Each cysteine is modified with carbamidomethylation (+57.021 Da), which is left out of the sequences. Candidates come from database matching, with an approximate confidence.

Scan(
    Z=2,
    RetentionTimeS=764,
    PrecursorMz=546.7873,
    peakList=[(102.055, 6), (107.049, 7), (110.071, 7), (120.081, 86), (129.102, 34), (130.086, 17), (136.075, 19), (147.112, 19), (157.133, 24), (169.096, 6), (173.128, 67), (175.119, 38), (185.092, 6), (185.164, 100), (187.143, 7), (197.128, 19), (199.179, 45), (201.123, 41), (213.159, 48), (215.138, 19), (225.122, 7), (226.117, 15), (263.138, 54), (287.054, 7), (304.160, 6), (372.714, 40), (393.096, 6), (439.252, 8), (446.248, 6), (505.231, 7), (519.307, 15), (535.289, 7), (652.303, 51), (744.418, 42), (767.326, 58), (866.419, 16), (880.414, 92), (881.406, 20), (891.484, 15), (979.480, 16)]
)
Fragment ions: [(185.164, "a2"), (880.414, "y7"), (120.081, "F immonium"), (767.326, "y6"), (652.303, "y5"), (213.159, "b2"), (175.119, "y1"), (979.480, "y8"), (505.231, "y4"), (304.160, "y2"), (102.055, "E immonium")]
Rank 1: IVIDFSNER
Estimated confidence: 99%
PTMs: none; Molecular formula: C48H77N13O16; Calculated monoisotopic mass: 1091.5611 Da; Error: -1.0 ppm; Backbone bonds with an ion: 7 of 8; Species: Dictyostelium discoideum; Measured neutral mass: 1091.560 Da; Order not shown by the fragments: S6-N7

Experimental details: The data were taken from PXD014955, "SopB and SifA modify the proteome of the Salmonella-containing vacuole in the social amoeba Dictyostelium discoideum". Organisms in this study: Dictyostelium discoideum and Salmonella enterica subsp. enterica serovar Typhimurium str. 14028S. The study asks how the Salmonella Typhimurium effectors SopB and SifA remodel the Salmonella-containing vacuole in the amoeba Dictyostelium discoideum. Fractions enriched in the vacuoles were isolated from amoebae infected with wild-type, sopB or sifA bacteria and analysed by gel-fractionated shotgun proteomics. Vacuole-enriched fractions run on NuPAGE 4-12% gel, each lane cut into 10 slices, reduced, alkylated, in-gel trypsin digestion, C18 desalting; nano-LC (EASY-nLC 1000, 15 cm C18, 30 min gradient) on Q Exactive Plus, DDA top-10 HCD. Conditions of this sample: fraction: gel slice 2. Cleavage enzyme: trypsin. The experiment used HCD for fragmentation.